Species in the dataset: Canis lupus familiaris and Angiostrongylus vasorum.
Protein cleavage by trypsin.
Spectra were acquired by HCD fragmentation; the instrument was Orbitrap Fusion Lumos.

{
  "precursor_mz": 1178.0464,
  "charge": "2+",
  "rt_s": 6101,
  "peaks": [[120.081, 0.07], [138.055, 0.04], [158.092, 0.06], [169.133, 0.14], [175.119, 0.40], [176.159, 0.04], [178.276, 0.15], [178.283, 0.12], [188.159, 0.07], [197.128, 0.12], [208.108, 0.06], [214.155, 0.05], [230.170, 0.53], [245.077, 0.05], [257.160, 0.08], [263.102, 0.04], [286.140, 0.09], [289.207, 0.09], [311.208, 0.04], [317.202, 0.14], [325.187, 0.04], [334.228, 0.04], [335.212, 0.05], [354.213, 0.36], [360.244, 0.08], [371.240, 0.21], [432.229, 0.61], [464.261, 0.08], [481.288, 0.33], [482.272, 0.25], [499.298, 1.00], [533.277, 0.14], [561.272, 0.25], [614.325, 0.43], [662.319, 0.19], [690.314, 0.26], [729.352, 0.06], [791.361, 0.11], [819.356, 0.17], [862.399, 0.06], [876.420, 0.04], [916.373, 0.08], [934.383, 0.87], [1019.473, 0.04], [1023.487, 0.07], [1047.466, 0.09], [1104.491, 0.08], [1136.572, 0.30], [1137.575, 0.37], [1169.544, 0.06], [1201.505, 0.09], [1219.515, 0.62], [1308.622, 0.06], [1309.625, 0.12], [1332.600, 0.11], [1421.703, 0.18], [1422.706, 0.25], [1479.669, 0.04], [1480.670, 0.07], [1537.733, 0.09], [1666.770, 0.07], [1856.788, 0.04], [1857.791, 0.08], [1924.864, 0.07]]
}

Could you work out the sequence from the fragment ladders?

Converting the precursor at m/z 1178.0464 (2+) to neutral mass gives 2354.078 Da.

The y-ion series, read from the C-terminus, with a start of 19.018 (water plus a proton):
y1 175.119: +156.101 = R
y3 371.240: +196.121 = possibly P + V (order not shown)
y4 499.298: +128.058 = Q
y5 614.325: +115.027 = D
y6 729.352: +115.027 = D
y7 876.420: +147.068 = F
y8 1023.487: +147.067 = F
y9 1136.572: +113.085 = L/I
y11 1308.622: +172.050 = possibly D + G (order not shown)
y12 1421.703: +113.081 = L/I
From the last y ion to the intact peptide (MH+): 933.38 = an unread stretch

b ions in order from the N-terminus, measured from a proton (1.007):
b1 317.202: +316.195 = S with the terminal +229.16
b2 432.229: +115.027 = D
b3 561.272: +129.043 = E
b4 690.314: +129.042 = E
b5 819.356: +129.042 = E
b6 934.383: +115.027 = D
b7 1047.466: +113.083 = L/I
b8 1104.491: +57.025 = G
b9 1219.515: +115.024 = D
b10 1332.600: +113.085 = L/I
b11 1479.669: +147.069 = F
b ion 1856.788: +377.119 = an unread stretch

Partial sequence: (tmt)-SDEEEDLGDLFFDDQ[gap 196.121]R. Any L could be I.

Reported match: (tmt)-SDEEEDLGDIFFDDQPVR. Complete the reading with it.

- PV: calculated 196.121, observed 196.121
The peptide's calculated mass is 2354.075 Da.

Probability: 99%
Ion assignments: 120.081 [immonium F]; 158.092 [y1-17]; 169.133 [int PV-28]; 175.119 [y1]; 197.128 [int PV]; 230.170 [cleaved tag]; 245.077 [int DE]; 257.160 [y2-17]; 263.102 [int FD]; 286.140 [int DLG]; 289.207 [a1]; 317.202 [b1]; 325.187 [int QPV]; 354.213 [y3-17]; 371.240 [y3]; 432.229 [b2]; 481.288 [y4-18]; 482.272 [y4-17]; 499.298 [y4]; 533.277 [a3]; 561.272 [b3]; 614.325 [y5]; 662.319 [a4]; 690.314 [b4]; 729.352 [y6]; 791.361 [a5]; 819.356 [b5]; 876.420 [y7]; 916.373 [b6-18]; 934.383 [b6]; 1019.473 [a7]; 1023.487 [y8]; 1047.466 [b7]; 1104.491 [b8]; 1136.572 [y9]; 1137.575 [y9 isotope]; 1201.505 [b9-18]; 1219.515 [b9]; 1308.622 [y11]; 1332.600 [b10]; 1421.703 [y12]; 1422.706 [y12 isotope]; 1479.669 [b11]; 1856.788 [b14]; 1857.791 [b14 isotope]